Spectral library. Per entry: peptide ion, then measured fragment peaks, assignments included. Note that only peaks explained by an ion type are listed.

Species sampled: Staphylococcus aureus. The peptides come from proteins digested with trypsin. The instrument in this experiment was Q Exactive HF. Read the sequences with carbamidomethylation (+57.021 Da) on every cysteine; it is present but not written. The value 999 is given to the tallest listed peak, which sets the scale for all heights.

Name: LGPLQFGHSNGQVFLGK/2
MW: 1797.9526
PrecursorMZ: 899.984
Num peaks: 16
129.102 908 y1-H2O
130.086 328 y1-NH3
147.113 527 y1
171.113 186 b2
186.124 353 y2-H2O
204.134 999 y2
268.166 443 b3
317.219 580 y3
464.287 526 y4
563.295 229 y11-H2O++
610.298 194 b12-NH3++
618.812 222 b12++
850.460 186 b8
949.514 192 y9
1143.590 200 y11
1236.620 219 b12
How sure: almost certain, 99%

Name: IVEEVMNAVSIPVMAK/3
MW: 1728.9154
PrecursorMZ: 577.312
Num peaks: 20
129.102 370 y1-H2O
130.086 282 y1-NH3
147.113 380 y1
185.165 365 a2
200.139 103 y2-H2O
201.124 114 y2-NH3
213.160 178 b2
218.150 443 y2
317.127 112 internal-MNA
328.169 300 internal-PVM
340.151 95 internal-VEE-H2O
349.190 450 y3
358.161 257 internal-VEE
399.206 178 internal-PVMA
457.229 97 internal-VEEV
471.245 218 b4
545.312 999 y5
570.313 174 b5
658.395 85 y6
745.428 386 y7
How sure: almost certain, 99%

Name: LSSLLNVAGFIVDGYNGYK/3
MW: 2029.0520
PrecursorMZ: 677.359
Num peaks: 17
147.113 169 y1
173.129 999 a2
183.113 55 b2-H2O
201.124 263 b2
228.134 100 internal-VAG
270.145 170 b3-H2O
285.156 55 internal-NVA
288.155 90 b3
310.176 53 y2
327.203 49 internal-LNV
335.134 53 internal-GYN
367.198 113 y3
383.228 51 b4-H2O
481.240 97 y4
701.325 190 y6
816.352 227 y7
915.420 202 y8
How sure: almost certain, 99%

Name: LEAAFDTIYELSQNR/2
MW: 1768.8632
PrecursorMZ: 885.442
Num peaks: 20
136.076 218 immonium Y
158.093 114 y1-NH3
175.119 610 y1
215.139 593 a2
243.134 999 b2
314.171 673 b3
346.141 131 internal-FDT-H2O
364.150 86 internal-FDT
385.209 104 b4
504.252 334 y4
617.337 394 y5
746.379 341 y6
892.421 87 y7-NH3
909.443 940 y7
1022.528 306 y8
1123.577 483 y9
1238.601 459 y10
1385.671 368 y11
1456.706 128 y12
1527.753 105 y13
How sure: almost certain, 99%

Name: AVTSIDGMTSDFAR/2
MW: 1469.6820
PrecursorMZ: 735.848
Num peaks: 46
104.053 30 immonium M
112.087 30 immonium R-NH3
120.081 72 immonium F
143.118 833 a2
158.093 49 y1-NH3
161.092 141 internal-TS-CO
171.076 222 internal-TS-H2O
171.113 757 b2
173.129 197 internal-VT-CO
175.119 307 y1
183.113 54 internal-VT-H2O
189.087 211 internal-TS
201.124 122 internal-VT
229.118 49 internal-ID
229.130 52 y2-NH3
246.156 71 y2
254.150 171 b3-H2O
272.160 161 b3
284.161 167 internal-TSI-H2O
286.104 28 internal-TSD-H2O
286.140 37 internal-IDG
298.140 54 internal-SID-H2O
302.171 31 internal-TSI
304.096 31 internal-DGM
304.114 37 internal-TSD
316.150 51 internal-SID
341.182 305 b4-H2O
359.193 53 b4
376.198 56 y3-NH3
393.224 606 y3
405.144 33 internal-DGMT
417.199 57 internal-TSID
454.266 32 b5-H2O
491.225 36 y4-NH3
508.251 71 y4
595.283 157 y5
696.331 382 y6
827.372 124 y7
866.382 53 y8-H2O
867.371 38 y8-NH3
884.393 962 y8
981.409 88 y9-H2O
999.420 999 y9
1112.504 220 y10
1199.536 223 y11
1300.585 159 y12
How sure: almost certain, 99%